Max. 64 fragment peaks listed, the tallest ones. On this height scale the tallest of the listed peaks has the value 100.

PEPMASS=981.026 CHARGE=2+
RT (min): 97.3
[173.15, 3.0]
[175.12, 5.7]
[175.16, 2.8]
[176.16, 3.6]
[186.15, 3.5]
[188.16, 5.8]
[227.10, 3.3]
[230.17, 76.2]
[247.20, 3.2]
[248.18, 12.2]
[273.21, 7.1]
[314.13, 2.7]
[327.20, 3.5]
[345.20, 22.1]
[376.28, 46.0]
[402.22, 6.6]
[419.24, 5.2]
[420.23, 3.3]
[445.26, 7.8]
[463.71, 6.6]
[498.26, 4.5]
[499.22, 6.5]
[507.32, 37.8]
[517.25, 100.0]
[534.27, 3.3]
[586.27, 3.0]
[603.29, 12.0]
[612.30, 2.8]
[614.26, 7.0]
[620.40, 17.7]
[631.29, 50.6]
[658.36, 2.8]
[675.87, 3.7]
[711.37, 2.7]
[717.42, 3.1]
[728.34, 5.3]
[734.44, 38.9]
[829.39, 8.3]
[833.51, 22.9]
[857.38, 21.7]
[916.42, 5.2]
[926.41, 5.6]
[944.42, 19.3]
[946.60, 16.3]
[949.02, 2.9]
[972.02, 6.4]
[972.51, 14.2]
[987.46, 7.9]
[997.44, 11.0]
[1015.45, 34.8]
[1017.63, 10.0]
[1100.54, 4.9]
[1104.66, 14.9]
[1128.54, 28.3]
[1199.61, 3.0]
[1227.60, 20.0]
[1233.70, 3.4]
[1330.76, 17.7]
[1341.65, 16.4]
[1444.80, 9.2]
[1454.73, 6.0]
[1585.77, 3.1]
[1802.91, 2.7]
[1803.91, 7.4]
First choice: (+229.16)-DGDNPESALVNIMK(+229.16)
Probability: 0.99
Elemental formula: C78[13C]8H143N19[15N]2O28S; Backbone bonds with an ion: 13 of 13; Taxon: Drosophila melanogaster; Observed mass: 1960.037 Da
Explained peaks: y1 at 376.28, y2 at 507.32, y3 at 620.40, y4 at 734.44, y5 at 833.51, y6 at 946.60, y7 at 1017.63, y8 at 1104.66, y9 at 1233.70, y10 at 1330.76, y11 at 1444.80, b1 at 345.20, b2 at 402.22, b3 at 517.25, b4 at 631.29, b5 at 728.34, b6 at 857.38, b7 at 944.42, b8 at 1015.45, b9 at 1128.54, b10 at 1227.60, b11 at 1341.65, b12 at 1454.73, b13 at 1585.77, y4-NH3 at 717.42, b4-NH3 at 614.26, b7-H2O at 926.41, b8-H2O at 997.44, a4 at 603.29, a6 at 829.39, a7 at 916.42, a8 at 987.46, a9 at 1100.54, a10 at 1199.61, parent-H2O^2 at 972.02, parent-NH3^2 at 972.51, int PE at 227.10, int PES at 314.13, int LVN at 327.20, int PESAL at 498.26, intact tag at 230.17

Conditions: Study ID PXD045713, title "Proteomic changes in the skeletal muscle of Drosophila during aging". Material from Drosophila melanogaster was analysed. The peptides come from proteins digested with trypsin. How were the spectra acquired? On Orbitrap Fusion, using HCD.